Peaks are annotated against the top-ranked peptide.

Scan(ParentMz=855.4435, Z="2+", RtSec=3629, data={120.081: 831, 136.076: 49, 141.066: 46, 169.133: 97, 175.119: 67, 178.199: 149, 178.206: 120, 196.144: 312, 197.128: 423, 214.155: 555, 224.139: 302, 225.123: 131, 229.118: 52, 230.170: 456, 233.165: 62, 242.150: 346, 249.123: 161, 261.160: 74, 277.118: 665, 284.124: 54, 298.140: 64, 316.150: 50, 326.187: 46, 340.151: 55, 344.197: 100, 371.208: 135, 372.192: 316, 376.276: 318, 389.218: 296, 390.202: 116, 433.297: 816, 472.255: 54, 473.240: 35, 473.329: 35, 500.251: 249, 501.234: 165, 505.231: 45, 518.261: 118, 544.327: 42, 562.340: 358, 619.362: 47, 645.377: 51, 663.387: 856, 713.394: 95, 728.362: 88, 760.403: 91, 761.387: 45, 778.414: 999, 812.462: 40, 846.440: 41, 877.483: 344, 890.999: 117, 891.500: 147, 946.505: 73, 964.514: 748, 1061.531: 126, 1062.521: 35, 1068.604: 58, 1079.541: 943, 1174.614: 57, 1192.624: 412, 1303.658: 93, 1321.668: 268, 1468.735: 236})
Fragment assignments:
120.081: imm F
214.155: a2
224.139: b2-H2O
225.123: b2-NH3
229.118: ID internal
230.170: intact tag
233.165: LF-CO internal
242.150: b2
249.123: FE-CO internal
261.160: LF internal
277.118: FE internal
298.140: IDS-H2O internal
316.150: IDS internal
371.208: b3-H2O
372.192: b3-NH3
376.276: y1
389.218: b3
390.202: LFE internal
433.297: y2
500.251: b4-H2O
501.234: b4-NH3
505.231: FEID internal
518.261: b4
544.327: y3-H2O
562.340: y3
645.377: y4-H2O
663.387: y4
728.362: b6-H2O
760.403: y5-H2O
761.387: y5-NH3
778.414: y5
846.440: precursor-H2O++
877.483: y6
946.505: y7-H2O
964.514: y7
1061.531: y8-H2O
1062.521: y8-NH3
1079.541: y8
1174.614: y9-H2O
1192.624: y9
1303.658: y10-H2O
1321.668: y10
1468.735: y11
Possible identities: {"QLFEIDSVDTEGK[TMT6plex]": "99%"}
Chemical formula: C72[13C]4H121N16[15N]O27 | Error: +0.1 ppm | Intensity explained: 85% | Bonds covered: 11 of 12 | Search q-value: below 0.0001 | From protein: BAG family molecular chaperone regulator 5 (Bag5, Q8CI32) | Protein's organism: Mus musculus | Measured neutral mass: 1708.872 Da | Order taken from the database: Q1-L2

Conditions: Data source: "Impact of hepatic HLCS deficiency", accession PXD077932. Sample from Mus musculus. The sample: run type: fraction series; material: liver; genotype: Hlcs floxed; time: 24 h fasted; tmt mix: eGFP-injected control and iCre-injected Hlcs liver knockout; fraction: 23. Proteins were digested with trypsin. The instrument in this experiment was Orbitrap Fusion Lumos; ions were fragmented by HCD.